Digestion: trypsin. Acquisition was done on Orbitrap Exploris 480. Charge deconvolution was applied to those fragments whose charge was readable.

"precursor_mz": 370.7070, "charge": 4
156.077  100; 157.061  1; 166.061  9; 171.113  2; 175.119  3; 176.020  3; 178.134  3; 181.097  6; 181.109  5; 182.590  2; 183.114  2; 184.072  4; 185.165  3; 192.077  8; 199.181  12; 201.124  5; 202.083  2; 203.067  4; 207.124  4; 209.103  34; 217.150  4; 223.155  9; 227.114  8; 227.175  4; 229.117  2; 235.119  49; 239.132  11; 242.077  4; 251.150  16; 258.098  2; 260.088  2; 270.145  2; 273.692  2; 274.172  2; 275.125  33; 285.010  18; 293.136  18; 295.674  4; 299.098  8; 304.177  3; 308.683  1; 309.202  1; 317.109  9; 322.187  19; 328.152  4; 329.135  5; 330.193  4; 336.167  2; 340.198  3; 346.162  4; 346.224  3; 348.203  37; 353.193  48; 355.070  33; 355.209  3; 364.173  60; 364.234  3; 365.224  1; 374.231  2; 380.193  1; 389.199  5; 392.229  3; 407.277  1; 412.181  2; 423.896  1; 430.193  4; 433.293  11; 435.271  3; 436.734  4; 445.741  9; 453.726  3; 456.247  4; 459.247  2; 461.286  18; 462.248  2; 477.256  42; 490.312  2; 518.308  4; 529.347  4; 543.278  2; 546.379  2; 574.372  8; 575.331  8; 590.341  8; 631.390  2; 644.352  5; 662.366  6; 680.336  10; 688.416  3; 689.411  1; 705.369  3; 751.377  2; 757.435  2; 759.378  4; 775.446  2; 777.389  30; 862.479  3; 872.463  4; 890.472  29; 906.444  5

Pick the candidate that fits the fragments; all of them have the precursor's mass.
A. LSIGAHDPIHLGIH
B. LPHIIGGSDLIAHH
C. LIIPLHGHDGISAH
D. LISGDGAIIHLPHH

It is B, LPHIIGGSDLIAHH.

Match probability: 99%
Fragment matches: 156.077 is y1 | 364.173 is y3 | 235.119 is internal-PH | 477.256 is y4 | 348.203 is b3 | 209.103 is internal-AH | 275.125 is y2-H2O | 890.472 is b9 | 322.187 is internal-IAH | 293.136 is y2 | 461.286 is b4 | 251.150 is internal-HI | 199.181 is internal-II-CO | 433.293 is a4 | 239.132 is y4²⁺ | 223.155 is internal-HI-CO | 317.109 is internal-GGSD | 445.741 is b9²⁺ | 590.341 is y5 | 574.372 is b5 | 575.331 is internal-PHIIGG | 181.109 is internal-AH-CO | 201.124 is internal-DL-CO | 906.444 is y9 | 518.308 is internal-PHIIG | 295.674 is y5²⁺ | 330.193 is b3-H2O | 346.162 is y3-H2O | 203.067 is internal-SD | 242.077 is internal-GSD-H2O | 872.463 is b9-H2O | 436.734 is b9-H2O²⁺ | 227.175 is internal-II | 207.124 is internal-PH-CO | 456.247 is y13³⁺ | 184.072 is internal-GGS-H2O | 688.416 is b7 | 705.369 is y6 | 364.234 is internal-HII | 453.726 is y9²⁺ | 862.479 is a9 | 435.271 is internal-LIAH | 202.083 is internal-GGS | 459.247 is y4-H2O | 757.435 is b8-H2O | 775.446 is b8 | 229.117 is internal-DL | 182.590 is y3²⁺ | 631.390 is b6 | 171.113 is internal-IG | 546.379 is a5 | 260.088 is internal-GSD | 423.896 is y12³⁺